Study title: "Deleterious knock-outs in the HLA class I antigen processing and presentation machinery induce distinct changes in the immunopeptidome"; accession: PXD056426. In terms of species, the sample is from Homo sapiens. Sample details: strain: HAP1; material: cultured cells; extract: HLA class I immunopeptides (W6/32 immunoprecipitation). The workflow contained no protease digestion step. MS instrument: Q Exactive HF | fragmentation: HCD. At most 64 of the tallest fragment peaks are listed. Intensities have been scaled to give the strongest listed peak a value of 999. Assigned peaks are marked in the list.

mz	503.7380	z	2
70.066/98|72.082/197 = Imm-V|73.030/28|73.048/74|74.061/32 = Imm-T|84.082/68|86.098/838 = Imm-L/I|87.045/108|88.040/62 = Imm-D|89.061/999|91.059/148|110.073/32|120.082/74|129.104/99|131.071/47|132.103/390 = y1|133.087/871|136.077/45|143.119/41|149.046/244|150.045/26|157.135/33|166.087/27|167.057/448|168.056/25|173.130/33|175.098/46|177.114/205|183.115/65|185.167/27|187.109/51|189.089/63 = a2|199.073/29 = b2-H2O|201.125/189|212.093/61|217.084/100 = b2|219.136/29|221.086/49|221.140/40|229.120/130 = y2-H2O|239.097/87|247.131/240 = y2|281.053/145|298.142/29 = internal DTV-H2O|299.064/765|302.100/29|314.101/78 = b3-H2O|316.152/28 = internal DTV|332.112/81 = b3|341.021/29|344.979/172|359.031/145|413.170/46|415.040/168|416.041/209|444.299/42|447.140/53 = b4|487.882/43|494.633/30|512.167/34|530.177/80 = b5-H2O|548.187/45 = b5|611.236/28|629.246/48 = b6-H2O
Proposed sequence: SEDDTVLDL (confidence 99%)
Mods: none
Formula: C41H67N9O20
Monoisotopic mass: 1005.4502 Da
Precursor error: +11.1 ppm
Explained intensity: 29%
Backbone bonds with an ion: 6 of 8
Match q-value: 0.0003
Order not shown by the fragments: S1-E2, V6-L7